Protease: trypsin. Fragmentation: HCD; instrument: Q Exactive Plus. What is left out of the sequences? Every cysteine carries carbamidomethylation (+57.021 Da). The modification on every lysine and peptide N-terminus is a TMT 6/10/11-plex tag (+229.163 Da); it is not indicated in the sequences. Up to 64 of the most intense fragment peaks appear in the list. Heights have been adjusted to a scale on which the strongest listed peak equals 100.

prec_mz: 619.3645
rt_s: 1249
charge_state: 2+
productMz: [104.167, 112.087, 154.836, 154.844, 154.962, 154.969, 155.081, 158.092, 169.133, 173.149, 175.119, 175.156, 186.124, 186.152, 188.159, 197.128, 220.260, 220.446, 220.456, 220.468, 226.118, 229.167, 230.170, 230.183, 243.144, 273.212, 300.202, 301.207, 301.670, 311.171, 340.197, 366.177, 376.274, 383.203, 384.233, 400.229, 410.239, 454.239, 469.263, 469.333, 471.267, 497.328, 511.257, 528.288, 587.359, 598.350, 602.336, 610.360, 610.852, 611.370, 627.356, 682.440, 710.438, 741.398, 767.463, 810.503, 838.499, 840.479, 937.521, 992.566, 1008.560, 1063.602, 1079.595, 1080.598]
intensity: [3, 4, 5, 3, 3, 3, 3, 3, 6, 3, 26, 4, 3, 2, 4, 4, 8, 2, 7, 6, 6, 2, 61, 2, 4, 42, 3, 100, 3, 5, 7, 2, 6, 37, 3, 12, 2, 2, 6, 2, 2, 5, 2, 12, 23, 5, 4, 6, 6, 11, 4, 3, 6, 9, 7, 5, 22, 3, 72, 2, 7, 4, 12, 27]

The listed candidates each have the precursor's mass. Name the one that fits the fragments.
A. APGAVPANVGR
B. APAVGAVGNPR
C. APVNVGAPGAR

The answer is C. Looking at matched b and y ions, we get 6 for A, 6 for B and 16 for C.

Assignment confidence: 0.99
Fragment annotation: 112.087: imm R-NH3, 155.081: PG internal, 158.092: y1-NH3, 169.133: PV-CO internal, 175.119: y1, 197.128: PV internal, 226.118: GAP internal, 230.170: whole tag, 273.212: a1, 301.207: b1, 311.171: PVN internal, 383.203: y4-NH3, 400.229: y4, 410.239: PVNV internal, 454.239: y5-NH3, 469.263: y10++, 469.333: a3, 471.267: y5, 497.328: b3, 511.257: y6-NH3, 528.288: y6, 610.360: p-H2O++, 610.852: p-NH3++, 611.370: b4, 627.356: y7, 682.440: a5, 710.438: b5, 741.398: y8, 767.463: b6, 810.503: a7, 838.499: b7, 937.521: y10, 992.566: b9, 1063.602: b10